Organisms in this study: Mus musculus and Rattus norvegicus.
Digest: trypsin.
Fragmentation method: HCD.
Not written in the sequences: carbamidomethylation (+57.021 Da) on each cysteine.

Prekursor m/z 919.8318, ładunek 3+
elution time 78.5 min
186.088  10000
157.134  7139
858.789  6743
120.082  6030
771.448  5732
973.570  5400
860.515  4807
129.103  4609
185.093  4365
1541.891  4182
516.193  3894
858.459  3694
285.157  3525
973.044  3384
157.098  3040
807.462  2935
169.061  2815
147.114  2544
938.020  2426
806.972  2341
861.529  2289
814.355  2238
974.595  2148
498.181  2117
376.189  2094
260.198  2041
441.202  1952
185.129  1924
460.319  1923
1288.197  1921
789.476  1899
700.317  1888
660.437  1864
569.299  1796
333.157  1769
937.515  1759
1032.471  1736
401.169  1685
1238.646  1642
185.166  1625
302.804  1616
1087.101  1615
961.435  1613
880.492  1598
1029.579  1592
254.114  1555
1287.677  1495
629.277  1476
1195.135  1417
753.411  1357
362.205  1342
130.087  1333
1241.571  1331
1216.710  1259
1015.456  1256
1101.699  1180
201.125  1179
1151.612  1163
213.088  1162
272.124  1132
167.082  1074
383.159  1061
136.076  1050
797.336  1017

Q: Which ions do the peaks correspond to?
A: 147.114 -> y1, 260.198 -> y2, 460.319 -> y4, 660.437 -> y6, 789.476 -> y7, 860.515 -> y8, 1101.699 -> y10, 1216.710 -> y11, 1541.891 -> y14, 771.448 -> y14^2, 806.972 -> y15^2, 880.492 -> y16^2, 937.515 -> y17^2, 973.044 -> y18^2, 1029.579 -> y19^2, 1087.101 -> y20^2, 1151.612 -> y21^2, 1195.135 -> y22^2, 1238.646 -> y23^2, 858.459 -> y24^3, 185.129 -> b2, 700.317 -> b7, 129.103 -> y1-H2O, 130.087 -> y1-NH3, 157.134 -> a2, 254.114 -> internal-PSS-H2O, 272.124 -> internal-PSS, 333.157 -> internal-ANF, 401.169 -> internal-PSSE, 441.202 -> internal-PDLD, 516.193 -> internal-PSSED, 569.299 -> internal-PDLDK, 629.277 -> internal-PSSEDL, 120.082 -> imm(F), 858.789 -> y24^3 isotope, 938.020 -> y17^2 isotope

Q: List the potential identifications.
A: ALPSSEDLANFAPDLDKIAESLSLLK (high)